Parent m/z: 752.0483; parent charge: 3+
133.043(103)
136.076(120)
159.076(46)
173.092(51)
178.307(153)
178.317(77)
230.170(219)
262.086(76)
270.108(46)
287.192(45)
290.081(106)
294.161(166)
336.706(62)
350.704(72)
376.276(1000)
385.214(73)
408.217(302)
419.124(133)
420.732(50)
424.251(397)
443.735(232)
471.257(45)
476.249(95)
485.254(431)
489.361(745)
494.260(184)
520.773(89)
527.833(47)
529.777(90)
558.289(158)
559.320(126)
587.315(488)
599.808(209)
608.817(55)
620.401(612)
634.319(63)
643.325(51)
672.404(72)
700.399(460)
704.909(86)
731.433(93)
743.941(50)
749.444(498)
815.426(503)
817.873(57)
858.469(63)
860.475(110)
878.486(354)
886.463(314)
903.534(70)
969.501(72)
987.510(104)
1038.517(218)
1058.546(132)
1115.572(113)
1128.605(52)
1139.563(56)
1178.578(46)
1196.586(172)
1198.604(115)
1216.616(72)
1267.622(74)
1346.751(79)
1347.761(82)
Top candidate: [+229.1629]-GHYLN[+0.9840]ATAGTC[+57.0215]EEMIK[+229.1629], 50%; or [+229.1629]-GHYLN[+0.9840]ATAGTC[+57.0215]EEMLK[+229.1629], 50%
Measured neutral mass: 2253.123 Da
Ion assignments, taking the likeliest candidate:
  133.043 C(cam) immonium
  136.076 Y immonium
  159.076 int(GT)
  173.092 int(AT)
  230.170 intact tag
  262.086 int(TC[+57.0215])
  287.192 b1+
  290.081 int(C[+57.0215]E)
  294.161 b3++
  350.704 b4++
  376.276 y1+
  408.217 b5++
  419.124 int(C[+57.0215]EE)
  424.251 b2+
  443.735 b6++
  485.254 b7-H2O++
  489.361 y2+
  494.260 b7++
  520.773 b8-H2O++
  529.777 b8++
  558.289 b9++
  559.320 a3+
  587.315 b3+
  599.808 b10-H2O++
  608.817 b10++
  620.401 y3+
  634.319 y9++
  672.404 a4+
  700.399 b4+
  731.433 y4-H2O+
  749.444 y4+
  815.426 b5+
  817.873 b13++
  858.469 a6+
  860.475 y5-H2O+
  878.486 y5+
  886.463 b6+
  969.501 b7-H2O+
  987.510 b7+
  1038.517 y6+
  1058.546 b8+
  1115.572 b9+
  1139.563 y7+
  1178.578 y8-H2O+
  1196.586 y8+
  1198.604 b10-H2O+
  1216.616 b10+
  1267.622 y9+

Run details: The analysed material came from Arabidopsis thaliana. enzyme=trypsin. Note that the data were acquired on Orbitrap Fusion Lumos with HCD fragmentation.